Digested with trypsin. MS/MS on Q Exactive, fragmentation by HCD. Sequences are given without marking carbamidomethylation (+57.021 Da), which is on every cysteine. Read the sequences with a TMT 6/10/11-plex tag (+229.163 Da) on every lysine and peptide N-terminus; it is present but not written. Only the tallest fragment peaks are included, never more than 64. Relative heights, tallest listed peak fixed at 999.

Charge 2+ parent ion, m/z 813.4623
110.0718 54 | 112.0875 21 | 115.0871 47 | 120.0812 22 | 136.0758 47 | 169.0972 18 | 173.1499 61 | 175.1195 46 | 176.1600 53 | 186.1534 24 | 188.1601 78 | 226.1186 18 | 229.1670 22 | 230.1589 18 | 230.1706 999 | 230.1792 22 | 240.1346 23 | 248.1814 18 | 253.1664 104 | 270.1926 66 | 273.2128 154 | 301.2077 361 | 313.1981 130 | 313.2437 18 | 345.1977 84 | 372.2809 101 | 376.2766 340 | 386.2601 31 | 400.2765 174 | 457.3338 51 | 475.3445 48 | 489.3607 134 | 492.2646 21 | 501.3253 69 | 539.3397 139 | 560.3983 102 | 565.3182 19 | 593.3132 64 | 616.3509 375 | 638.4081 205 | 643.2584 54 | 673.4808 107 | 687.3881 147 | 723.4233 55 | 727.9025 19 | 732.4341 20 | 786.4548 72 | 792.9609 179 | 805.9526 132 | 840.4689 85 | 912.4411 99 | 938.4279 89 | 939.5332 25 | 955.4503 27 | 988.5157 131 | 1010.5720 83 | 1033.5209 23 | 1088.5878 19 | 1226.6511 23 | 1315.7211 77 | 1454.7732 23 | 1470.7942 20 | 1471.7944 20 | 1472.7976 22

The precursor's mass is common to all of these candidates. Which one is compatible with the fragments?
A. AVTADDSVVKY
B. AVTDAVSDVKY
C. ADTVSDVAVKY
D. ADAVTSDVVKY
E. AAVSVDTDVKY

It is B, AVTDAVSDVKY.

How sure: very strong, 99%
Peaks accounted for: 230.1706 tag ion, 616.3509 b4, 301.2077 b1, 638.4081 y3, 400.2765 b2, 273.2128 a1, 687.3881 b5, 539.3397 y2, 988.5157 b8, 372.2809 a2, 840.4689 y5, 1010.5720 y7, 786.4548 b6, 501.3253 b3, 136.0758 imm(Y), 939.5332 y6, 1226.6511 y9